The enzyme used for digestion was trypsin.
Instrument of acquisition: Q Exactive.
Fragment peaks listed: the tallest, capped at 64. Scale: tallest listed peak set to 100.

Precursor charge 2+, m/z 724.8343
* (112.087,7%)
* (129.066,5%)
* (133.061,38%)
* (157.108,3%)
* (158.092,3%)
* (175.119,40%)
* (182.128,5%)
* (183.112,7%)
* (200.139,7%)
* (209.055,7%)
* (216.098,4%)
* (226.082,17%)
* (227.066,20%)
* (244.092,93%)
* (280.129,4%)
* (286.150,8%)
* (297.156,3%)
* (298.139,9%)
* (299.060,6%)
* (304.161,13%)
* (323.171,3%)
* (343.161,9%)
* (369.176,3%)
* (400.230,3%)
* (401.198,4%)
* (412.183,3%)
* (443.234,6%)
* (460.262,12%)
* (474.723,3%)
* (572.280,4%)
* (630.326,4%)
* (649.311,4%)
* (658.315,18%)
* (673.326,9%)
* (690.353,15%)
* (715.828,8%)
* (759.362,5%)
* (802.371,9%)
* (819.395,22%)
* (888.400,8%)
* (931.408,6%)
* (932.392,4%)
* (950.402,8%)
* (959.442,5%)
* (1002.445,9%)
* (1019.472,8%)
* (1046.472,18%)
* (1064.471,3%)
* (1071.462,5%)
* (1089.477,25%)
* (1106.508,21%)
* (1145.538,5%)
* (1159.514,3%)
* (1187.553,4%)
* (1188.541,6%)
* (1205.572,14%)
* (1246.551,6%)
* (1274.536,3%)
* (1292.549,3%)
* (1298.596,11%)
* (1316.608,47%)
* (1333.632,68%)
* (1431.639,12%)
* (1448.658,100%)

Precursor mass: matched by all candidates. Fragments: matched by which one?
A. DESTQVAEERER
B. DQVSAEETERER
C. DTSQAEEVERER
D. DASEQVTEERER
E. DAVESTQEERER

B

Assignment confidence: 99%
Assignments: imm(R-17) = 112.087, y1-18 = 157.108, y1-17 = 158.092, y1 = 175.119, a2 = 216.098, b2-18 = 226.082, b2-17 = 227.066, b2 = 244.092, y2-18 = 286.150, y2 = 304.161, b3 = 343.161, y6-18(2+) = 401.198, b4-18 = 412.183, y3-17 = 443.234, y3 = 460.262, y7(2+) = 474.723, y4-17 = 572.280, y11-18(2+) = 658.315, y5-17 = 673.326, y5 = 690.353, precursor-18(2+) = 715.828, y6-17 = 802.371, y6 = 819.395, y7-17 = 931.408, y8-17 = 1002.445, y8 = 1019.472, y9-17 = 1089.477, y9 = 1106.508, y10-18 = 1187.553, y10-17 = 1188.541, y10 = 1205.572, a11 = 1246.551, b11 = 1274.536, y11-17 = 1316.608, y11 = 1333.632, precursor = 1448.658